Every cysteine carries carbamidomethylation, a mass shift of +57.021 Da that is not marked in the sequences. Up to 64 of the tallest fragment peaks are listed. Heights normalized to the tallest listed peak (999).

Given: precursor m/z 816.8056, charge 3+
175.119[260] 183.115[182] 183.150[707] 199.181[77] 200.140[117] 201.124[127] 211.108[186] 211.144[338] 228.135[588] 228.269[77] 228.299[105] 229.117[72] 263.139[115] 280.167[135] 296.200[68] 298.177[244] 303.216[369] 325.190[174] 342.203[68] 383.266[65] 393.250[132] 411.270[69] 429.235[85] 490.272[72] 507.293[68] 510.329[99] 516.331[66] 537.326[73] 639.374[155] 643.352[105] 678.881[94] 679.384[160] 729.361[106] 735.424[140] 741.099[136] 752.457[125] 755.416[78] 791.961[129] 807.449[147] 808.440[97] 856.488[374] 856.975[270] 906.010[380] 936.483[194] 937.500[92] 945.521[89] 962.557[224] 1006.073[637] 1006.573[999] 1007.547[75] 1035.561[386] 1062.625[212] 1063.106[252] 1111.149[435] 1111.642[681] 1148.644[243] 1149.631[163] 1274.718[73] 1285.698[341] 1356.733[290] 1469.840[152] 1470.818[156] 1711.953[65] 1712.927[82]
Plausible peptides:
1) INPLSLVEIIAHIVEQYVNKR | firm, 99%
Formula: C112H186N30O31
Calculated monoisotopic mass: 2447.3900 Da
Backbone bonds with an ion: 18 of 20
Protein's organism: Bombyx mori
Neutral mass: 2447.395 Da
Residues whose order the peaks leave open: I1-N2, V18-N19
Annotated peaks: 175.119 (y1); 183.115 (internal-LS-H2O); 183.150 (internal-PL-CO); 200.140 (a2); 201.124 (internal-LS); 211.108 (b2-NH3); 211.144 (internal-PL); 228.135 (b2); 229.117 (internal-VE); 263.139 (internal-YV); 280.167 (internal-PLS-H2O); 298.177 (internal-PLS); 303.216 (y2); 325.190 (b3); 342.203 (internal-LVE); 429.235 (internal-SLVE); 507.293 (b5-H2O); 510.329 (internal-PLSLV); 516.331 (y4); 639.374 (internal-PLSLVE); 643.352 (y10^2); 678.881 (y11^2); 679.384 (y5); 735.424 (y12^2); 741.099 (y19^3); 791.961 (y13^2); 807.449 (y6); 856.488 (y14^2); 906.010 (y15^2); 936.483 (y7); 962.557 (y16^2); 1006.073 (y17^2); 1006.573 (y17^2 M+1); 1035.561 (y8); 1062.625 (y18^2); 1111.149 (y19^2); 1111.642 (y19^2 M+1); 1148.644 (y9); 1285.698 (y10); 1356.733 (y11); 1469.840 (y12); 1711.953 (y14)

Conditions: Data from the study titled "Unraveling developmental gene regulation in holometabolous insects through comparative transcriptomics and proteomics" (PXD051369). Species sampled: Bombyx mori. Experimental condition: material: whole animal; time: pupa, day 3 post-pupation; stage: pupa. Digestion: trypsin. Peptides were fragmented with HCD and the spectra were recorded on Orbitrap Exploris 480.